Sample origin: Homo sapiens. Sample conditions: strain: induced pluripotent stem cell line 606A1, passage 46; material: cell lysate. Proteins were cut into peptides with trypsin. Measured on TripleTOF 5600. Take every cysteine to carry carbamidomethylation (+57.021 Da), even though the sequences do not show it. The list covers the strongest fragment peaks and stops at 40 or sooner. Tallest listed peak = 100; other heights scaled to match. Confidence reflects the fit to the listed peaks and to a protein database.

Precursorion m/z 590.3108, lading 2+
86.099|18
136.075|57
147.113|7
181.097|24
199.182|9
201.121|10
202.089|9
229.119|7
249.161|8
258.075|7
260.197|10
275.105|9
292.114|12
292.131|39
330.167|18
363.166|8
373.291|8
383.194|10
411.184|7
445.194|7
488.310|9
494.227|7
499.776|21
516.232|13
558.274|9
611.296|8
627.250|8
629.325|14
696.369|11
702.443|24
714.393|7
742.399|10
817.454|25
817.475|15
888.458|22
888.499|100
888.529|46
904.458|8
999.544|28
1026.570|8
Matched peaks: [(86.099, "imm. L/I"), (136.075, "imm. Y"), (147.113, "y1"), (229.119, "internal DI"), (260.197, "y2"), (275.105, "b2-NH3"), (292.131, "b2"), (330.167, "internal DIT"), (363.166, "b3"), (445.194, "internal DITD"), (488.310, "y4"), (499.776, "y9-H2O(2+)"), (702.443, "y6"), (817.475, "y7"), (888.499, "y8"), (999.544, "y9-NH3")]
Likeliest peptide: YQADITDLLK
Probability correct: 99%
Monoisotopic mass: 1178.6183 Da
Precursor error: -9.5 ppm
Explained intensity: 56%
Backbone bonds with an ion: 6 of 9
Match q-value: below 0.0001
Species: Homo sapiens